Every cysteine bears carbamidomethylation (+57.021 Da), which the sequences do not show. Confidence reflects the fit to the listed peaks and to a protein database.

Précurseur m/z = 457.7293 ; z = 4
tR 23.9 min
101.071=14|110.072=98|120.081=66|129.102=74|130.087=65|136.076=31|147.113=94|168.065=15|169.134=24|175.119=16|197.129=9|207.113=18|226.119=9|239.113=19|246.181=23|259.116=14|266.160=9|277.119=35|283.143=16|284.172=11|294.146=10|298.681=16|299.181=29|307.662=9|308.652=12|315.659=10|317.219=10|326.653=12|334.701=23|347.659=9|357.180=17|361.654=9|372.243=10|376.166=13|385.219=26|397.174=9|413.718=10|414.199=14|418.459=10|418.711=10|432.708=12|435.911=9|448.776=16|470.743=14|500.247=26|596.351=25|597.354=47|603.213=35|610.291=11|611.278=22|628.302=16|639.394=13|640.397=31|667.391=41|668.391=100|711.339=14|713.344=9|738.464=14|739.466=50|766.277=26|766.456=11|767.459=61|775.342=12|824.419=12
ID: NPVHNGHALLM[Oxidation]QDTHK [99%]
Monoisotopic mass: 1826.8846 Da
Bond coverage: 8 of 15
Source protein: Bifunctional 3'-phosphoadenosine 5'-phosphosulfate synthase 1 (PAPSS1, O43252)
Position in protein: 422-437
Taxon: Homo sapiens
Fragment annotation: 101.071 imm(Q); 110.072 imm(H); 129.102 y1-H2O; 130.087 y1-NH3; 147.113 y1; 259.116 y6+++; 266.160 y2-H2O; 284.172 y2; 294.146 b3-NH3; 385.219 y3; 414.199 b8++; 470.743 b9++; 500.247 y4; 610.291 y5-H2O; 611.278 y5-NH3; 628.302 y5; 711.339 y6-CH4SO; 713.344 b13-H2O++; 775.342 y6

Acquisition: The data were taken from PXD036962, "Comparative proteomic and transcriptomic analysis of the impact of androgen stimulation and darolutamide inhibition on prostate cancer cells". Organism of origin: Homo sapiens. Recorded for this sample: strain: VCaP; material: prostate cancer cell line. For digestion, trypsin was used. Acquired on Q Exactive Plus with HCD.